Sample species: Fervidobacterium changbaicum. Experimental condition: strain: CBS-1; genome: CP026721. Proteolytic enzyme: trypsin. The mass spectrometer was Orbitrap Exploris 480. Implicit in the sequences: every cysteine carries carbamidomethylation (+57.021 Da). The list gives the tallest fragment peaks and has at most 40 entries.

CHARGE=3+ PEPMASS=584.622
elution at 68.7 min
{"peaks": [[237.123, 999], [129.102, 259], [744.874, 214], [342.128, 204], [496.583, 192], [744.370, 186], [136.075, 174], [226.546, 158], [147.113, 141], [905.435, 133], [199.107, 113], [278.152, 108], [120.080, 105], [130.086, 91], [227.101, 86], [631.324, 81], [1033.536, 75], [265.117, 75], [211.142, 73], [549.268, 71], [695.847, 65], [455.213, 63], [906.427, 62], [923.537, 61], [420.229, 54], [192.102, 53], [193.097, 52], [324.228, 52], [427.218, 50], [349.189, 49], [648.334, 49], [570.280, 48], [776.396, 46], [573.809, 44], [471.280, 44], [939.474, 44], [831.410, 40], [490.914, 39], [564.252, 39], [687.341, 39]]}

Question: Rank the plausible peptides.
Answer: TYPEDLKEQVEAAMK
Probability: 99%

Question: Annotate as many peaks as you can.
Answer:
m/z 129.102: y1-H2O+
m/z 130.086: y1-NH3+
m/z 136.075: imm. Y
m/z 147.113: y1+
m/z 199.107: int. PE-CO
m/z 227.101: int. PE
m/z 237.123: a2+
m/z 265.117: b2+
m/z 278.152: y2+
m/z 342.128: int. PED
m/z 349.189: y3+
m/z 420.229: y4+
m/z 455.213: int. PEDL
m/z 496.583: y13+++
m/z 549.268: y5+
m/z 573.809: y10++
m/z 631.324: y11++
m/z 648.334: y6+
m/z 687.341: y12-NH3++
m/z 695.847: y12++
m/z 744.370: y13++
m/z 744.874: y13++ isotope
m/z 776.396: y7+
m/z 905.435: y8+
m/z 1033.536: y9+